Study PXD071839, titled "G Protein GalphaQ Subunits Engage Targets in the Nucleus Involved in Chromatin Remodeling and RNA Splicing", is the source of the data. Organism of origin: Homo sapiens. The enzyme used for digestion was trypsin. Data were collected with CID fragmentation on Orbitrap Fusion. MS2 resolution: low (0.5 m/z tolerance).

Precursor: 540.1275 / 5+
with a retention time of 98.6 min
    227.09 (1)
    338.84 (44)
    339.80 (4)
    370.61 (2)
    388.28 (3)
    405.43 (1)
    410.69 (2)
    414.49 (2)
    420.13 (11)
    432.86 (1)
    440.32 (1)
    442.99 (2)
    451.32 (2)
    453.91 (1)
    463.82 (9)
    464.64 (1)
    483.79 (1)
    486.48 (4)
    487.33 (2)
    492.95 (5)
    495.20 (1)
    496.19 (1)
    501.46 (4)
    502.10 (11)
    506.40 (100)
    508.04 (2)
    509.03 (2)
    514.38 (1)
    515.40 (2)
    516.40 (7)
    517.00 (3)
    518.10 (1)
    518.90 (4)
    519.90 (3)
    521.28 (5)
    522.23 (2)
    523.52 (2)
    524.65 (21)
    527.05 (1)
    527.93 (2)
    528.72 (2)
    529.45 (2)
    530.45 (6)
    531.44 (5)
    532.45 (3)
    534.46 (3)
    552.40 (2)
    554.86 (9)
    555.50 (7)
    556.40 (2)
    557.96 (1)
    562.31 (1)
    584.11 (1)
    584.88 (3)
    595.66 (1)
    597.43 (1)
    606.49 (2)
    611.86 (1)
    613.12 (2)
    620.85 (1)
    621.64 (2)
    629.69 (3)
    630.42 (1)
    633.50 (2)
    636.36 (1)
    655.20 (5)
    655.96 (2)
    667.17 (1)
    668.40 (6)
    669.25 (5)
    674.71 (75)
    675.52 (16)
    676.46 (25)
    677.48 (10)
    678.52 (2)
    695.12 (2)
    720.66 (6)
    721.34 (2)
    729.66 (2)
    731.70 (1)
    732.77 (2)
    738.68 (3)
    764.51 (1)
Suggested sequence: (tmtpro)-FK(tmtpro)M(ox)PEMSIK(tmtpro)PQK(tmtpro)
Chance of being right: 80%
Lower-ranked matches: (tmtpro)-FK(tmtpro)MPEM(ox)SIK(tmtpro)PQK(tmtpro) 20%
Protein's organism: Homo sapiens; Neutral mass: 2695.601 Da
Matched peaks, assuming the first: 338.84 [y(3)^2+], 451.32 [y(1)], 554.86 [y(4)^2+], 674.71 [b(9)^3+], 676.46 [y(3)], 677.48 [y(3) isotope], 720.66 [y(7)^2+]